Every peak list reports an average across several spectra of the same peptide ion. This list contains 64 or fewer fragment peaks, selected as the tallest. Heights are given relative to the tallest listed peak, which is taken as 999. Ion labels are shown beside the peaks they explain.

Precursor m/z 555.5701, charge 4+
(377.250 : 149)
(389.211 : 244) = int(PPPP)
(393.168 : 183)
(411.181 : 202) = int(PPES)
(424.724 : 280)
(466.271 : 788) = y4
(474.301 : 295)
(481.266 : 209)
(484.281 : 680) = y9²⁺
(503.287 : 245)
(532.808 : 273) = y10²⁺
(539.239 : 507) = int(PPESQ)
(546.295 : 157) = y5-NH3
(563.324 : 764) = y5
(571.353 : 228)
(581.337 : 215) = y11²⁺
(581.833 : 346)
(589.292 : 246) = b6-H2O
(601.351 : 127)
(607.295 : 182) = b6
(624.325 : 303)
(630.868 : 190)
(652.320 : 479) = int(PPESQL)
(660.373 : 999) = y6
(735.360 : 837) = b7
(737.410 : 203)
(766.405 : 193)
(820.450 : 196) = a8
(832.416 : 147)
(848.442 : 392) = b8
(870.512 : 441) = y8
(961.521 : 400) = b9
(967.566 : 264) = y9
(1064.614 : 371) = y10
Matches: {"PVPPESQLLPPPPPLPPPPPR": "high"}
Mods: none; Calculated mass: 2218.2514 Da; Explained intensity: 74%

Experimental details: The analysed material came from Zea mays. The method of fragmentation was CID.